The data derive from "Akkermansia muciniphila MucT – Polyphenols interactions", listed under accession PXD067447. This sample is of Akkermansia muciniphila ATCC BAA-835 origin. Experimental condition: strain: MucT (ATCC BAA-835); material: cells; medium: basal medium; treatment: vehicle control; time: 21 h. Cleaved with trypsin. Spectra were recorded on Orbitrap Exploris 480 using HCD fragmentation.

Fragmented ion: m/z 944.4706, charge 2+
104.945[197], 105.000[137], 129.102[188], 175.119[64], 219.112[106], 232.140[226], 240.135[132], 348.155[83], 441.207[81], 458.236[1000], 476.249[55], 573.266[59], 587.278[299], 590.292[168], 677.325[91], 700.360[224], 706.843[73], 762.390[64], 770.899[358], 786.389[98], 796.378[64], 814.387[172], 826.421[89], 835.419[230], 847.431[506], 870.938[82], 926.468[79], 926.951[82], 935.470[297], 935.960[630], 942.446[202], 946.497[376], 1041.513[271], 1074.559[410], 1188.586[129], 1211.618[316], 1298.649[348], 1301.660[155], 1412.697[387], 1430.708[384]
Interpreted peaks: 175.12 y1 +R; 232.14 y2 +G; 458.24 y4 +PE; 587.28 y5 +E; 700.36 y6 +L; 847.43 y7 +F; 946.50 y8 +V; 1074.56 y9 +Q; 1211.62 y10 +H; 1298.65 y11 +S; 1412.70 y12 +N; 706.84 y12++; 770.90 y13++ +K; 835.42 y14++ +E; 870.94 y15++ +A; 219.11 b2 +FA; 348.16 b3 +E; 476.25 b4 +K; 590.29 b5 +N; 677.33 b6 +S; 814.39 b7 +H; 942.45 b8 +Q; 1041.51 b9 +V; 1188.59 b10 +F; 1301.66 b11 +L; 1430.71 b12 +E; 441.21 y4-NH3; 762.39 y13-NH3++; 826.42 y14-H2O++; 573.27 b5-NH3; 796.38 b7-H2O; 786.39 a7; 935.47 prec-H2O++; 935.96 prec-NH3++
Suggested sequence: FAEKNSHQVFLEPEGR
How sure: confident, 99%
Modifications: none
Theoretical neutral mass: 1886.9275 Da
Precursor mass error: -0.5 ppm
Bond coverage: 14 of 15
Source protein: tRNA uridine 5-carboxymethylaminomethyl modification enzyme MnmG (mnmG, B2UQB0)
Species: Akkermansia muciniphila
Measured neutral mass: 1886.927 Da
Stretches of unproven order: P13-E14